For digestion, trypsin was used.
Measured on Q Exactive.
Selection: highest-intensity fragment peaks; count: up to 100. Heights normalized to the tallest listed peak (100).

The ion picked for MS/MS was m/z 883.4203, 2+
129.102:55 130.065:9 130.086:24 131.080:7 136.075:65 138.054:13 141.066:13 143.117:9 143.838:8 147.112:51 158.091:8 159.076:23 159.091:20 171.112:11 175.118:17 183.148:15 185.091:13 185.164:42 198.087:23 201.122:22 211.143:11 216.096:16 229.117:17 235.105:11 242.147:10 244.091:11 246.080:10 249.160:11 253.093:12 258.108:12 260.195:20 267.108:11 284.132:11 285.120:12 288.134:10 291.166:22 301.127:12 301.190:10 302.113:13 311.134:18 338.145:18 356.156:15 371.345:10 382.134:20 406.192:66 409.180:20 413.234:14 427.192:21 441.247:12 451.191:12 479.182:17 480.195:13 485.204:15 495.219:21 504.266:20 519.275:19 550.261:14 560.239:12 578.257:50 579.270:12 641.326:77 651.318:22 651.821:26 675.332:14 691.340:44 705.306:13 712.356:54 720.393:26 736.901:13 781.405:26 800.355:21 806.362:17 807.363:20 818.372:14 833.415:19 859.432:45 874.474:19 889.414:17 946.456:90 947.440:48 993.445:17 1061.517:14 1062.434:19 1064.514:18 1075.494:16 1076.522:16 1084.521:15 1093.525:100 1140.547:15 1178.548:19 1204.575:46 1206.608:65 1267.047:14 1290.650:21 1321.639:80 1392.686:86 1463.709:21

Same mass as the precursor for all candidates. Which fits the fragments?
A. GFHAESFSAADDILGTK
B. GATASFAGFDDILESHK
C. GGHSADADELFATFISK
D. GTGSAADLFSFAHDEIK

D, peptide GTGSAADLFSFAHDEIK. Tally of matched b and y ions: 1 for A, 1 for B, 1 for C and 15 for D.

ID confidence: almost certain, 99%
Annotation: 147.11 (y1+), 260.20 (y2+), 504.27 (y4+), 641.33 (y5+), 712.36 (y6+), 859.43 (y7+), 946.46 (y8+), 1093.53 (y9+), 1206.61 (y10+), 1321.64 (y11+), 1392.69 (y12+), 1463.71 (y13+), 159.08 (b2+), 216.10 (b3+), 560.24 (b7+), 129.10 (y1-H2O+), 130.09 (y1-NH3+), 1076.52 (y9-NH3+), 141.07 (b2-H2O+), 198.09 (b3-H2O+), 285.12 (b4-H2O+), 356.16 (b5-H2O+), 427.19 (b6-H2O+), 889.41 (b10-H2O+), 131.08 (a2+), 258.11 (AAD internal), 382.13 (HDE internal), 495.22 (HDEI internal)